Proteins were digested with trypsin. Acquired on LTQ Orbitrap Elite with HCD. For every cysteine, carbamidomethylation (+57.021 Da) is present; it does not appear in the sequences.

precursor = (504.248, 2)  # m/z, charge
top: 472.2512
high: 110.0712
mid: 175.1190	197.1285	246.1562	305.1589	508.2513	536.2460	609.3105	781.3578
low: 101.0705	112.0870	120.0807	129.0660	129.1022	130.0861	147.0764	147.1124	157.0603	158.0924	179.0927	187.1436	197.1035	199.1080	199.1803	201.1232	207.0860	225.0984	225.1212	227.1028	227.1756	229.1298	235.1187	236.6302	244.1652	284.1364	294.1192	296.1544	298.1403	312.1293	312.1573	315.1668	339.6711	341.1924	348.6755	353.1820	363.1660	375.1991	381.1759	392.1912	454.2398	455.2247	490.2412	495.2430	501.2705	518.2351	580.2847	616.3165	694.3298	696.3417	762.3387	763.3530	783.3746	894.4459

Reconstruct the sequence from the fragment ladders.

The precursor ion at m/z 504.248 carries charge 2+, so its neutral mass is 1006.481 Da.

y series read C-terminus first; origin at water plus a proton (19.018):
y1 175.1190: +156.1012 = R
y2 246.1562: +71.0372 = A
y3 375.1991: +129.0429 = E
y4 472.2512: +97.0521 = P
y5 609.3105: +137.0593 = H
y6 696.3417: +87.0312 = S
y7 783.3746: +87.0329 = S
The last y ion falls 224.11 short of MH+, which corresponds to a gap, left open

b series, read from the N-terminus, beginning at a proton (1.007):
b(n) 225.1212: +224.1139 = a gap, left open
b(n) 312.1573: +87.0361 = S
b(n) 536.2460: +224.0887 = a gap (could be H + S, in either order)
b(n) 762.3387: +226.0927 = a gap (could be E + P, in either order)
Last b ion to whole peptide (MH+, less water): 227.14 = a gap (could be A + R, or L/I + N, or Q + V, in either order)

What the steps support is [224.1139]SSHPEAR; they leave the rest open.

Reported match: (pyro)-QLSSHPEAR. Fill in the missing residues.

Gap 224.1139 -> (pyro)-QL (224.116)
The whole peptide comes to 1006.483 Da, against 1006.481 measured.

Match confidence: confident
Peak annotations:
y1 175.1190
y2 246.1562
y3 375.1991
y4 472.2512
y4^2 236.6302
y5 609.3105
y5^2 305.1589
y6 696.3417
y6^2 348.6755
y7 783.3746
y7^2 392.1912
b2 225.1212
b3 312.1573
b5 536.2460
b7 762.3387
y1-17 158.0924
y2-17 229.1298
y4-18 454.2398
y4-17 455.2247
y5-18^2 296.1544
y6-18^2 339.6711
b4-18 381.1759
b5-18 518.2351
a2 197.1285
a5 508.2513
prec-18^2 495.2430
int(SH-28) 197.1035
int(PE-28) 199.1080
int(LS) 201.1232
int(SH-18) 207.0860
int(SH) 225.0984
int(PE) 227.1028
int(HP) 235.1187
int(SSH-18) 294.1192
int(PEA) 298.1403
int(SSH) 312.1293
imm. Q 101.0705
imm. H 110.0712
imm. R-17 112.0870